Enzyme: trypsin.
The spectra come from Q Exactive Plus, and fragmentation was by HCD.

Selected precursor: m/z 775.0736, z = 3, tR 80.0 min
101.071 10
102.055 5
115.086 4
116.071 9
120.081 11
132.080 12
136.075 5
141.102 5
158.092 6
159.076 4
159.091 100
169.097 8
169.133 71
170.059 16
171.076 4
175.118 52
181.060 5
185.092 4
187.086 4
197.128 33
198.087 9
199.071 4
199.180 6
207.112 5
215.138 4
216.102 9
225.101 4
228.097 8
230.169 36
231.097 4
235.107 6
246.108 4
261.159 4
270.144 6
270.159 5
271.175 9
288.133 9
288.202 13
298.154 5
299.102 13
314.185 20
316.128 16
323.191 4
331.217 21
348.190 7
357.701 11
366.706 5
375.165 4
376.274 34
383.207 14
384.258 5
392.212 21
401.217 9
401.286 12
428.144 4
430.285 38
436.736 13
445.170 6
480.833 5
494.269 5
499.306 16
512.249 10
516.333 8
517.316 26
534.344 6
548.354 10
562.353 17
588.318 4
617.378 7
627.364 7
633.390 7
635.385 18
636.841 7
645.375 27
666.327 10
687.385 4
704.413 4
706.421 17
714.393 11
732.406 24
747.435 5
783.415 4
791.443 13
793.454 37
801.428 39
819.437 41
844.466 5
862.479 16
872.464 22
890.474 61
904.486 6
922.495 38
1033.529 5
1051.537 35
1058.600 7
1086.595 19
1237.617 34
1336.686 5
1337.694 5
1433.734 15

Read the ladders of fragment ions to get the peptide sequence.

Given a precursor m/z of 775.0736 and a charge of 3+, the neutral mass equals 2322.199 Da.

y ions in order from the C-terminus, measured from water plus a proton (19.018):
y1 175.118: +156.100 = R
y2 288.202: +113.084 = L/I
y3 401.286: +113.084 = L/I
y4 548.354: +147.068 = F
y5 635.385: +87.031 = S
y6 706.421: +71.036 = A
y7 793.454: +87.033 = S
y8 922.495: +129.041 = E
y9 1051.537: +129.042 = E
y10 1237.617: +186.080 = W
y11 1336.686: +99.069 = V
y12 1433.734: +97.048 = P
Intact peptide (MH+) less the final y ion: 889.47 = residues not identified by this step

The b-ion series, read from the N-terminus, with a start of 1.007 (one proton):
b1 331.217: +330.210 = T with the terminal +229.16
b2 430.285: +99.068 = V
b3 517.316: +87.031 = S
b4 645.375: +128.059 = Q
b5 732.406: +87.031 = S
b6 819.437: +87.031 = S
b7 890.474: +71.037 = A
b9 1086.595: +196.121 = maybe P + V; order not shown

The match is the peptide [+229.1629]-TVSQSSAPVWEESASFLIR. Its calculated mass is 2322.206 Da. The mass differences alone cannot distinguish L from I.

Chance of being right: 0.99
Ion assignments:
immonium Q	101.071
immonium E	102.055
immonium F	120.081
int. AP-CO	141.102
y(1)-NH3	158.092
int. SA	159.076
immonium W	159.091
int. AP	169.097
int. PV-CO	169.133
y(1)	175.118
int. PV	197.128
int. SF-CO	207.112
int. SSA-H2O	228.097
whole tag	230.169
int. SF	235.107
int. SSA	246.108
int. FL	261.159
y(2)-NH3	271.175
int. WE-CO	288.133
y(2)	288.202
int. WE	316.128
b(1)	331.217
int. SFL	348.190
int. PVW	383.207
y(3)-NH3	384.258
y(3)	401.286
b(2)	430.285
int. WEE	445.170
b(3)-H2O	499.306
int. PVWE	512.249
b(3)	517.316
y(4)	548.354
y(5)-H2O	617.378
b(4)-H2O	627.364
y(5)	635.385
b(4)	645.375
a(5)	704.413
y(6)	706.421
b(5)-H2O	714.393
b(5)	732.406
a(6)	791.443
y(7)	793.454
b(6)-H2O	801.428
b(6)	819.437
a(7)	862.479
b(7)-H2O	872.464
b(7)	890.474
y(8)-H2O	904.486
y(8)	922.495
y(9)-H2O	1033.529
y(9)	1051.537
a(9)	1058.600
b(9)	1086.595
y(10)	1237.617
y(11)	1336.686
y(11)+i	1337.694
y(12)	1433.734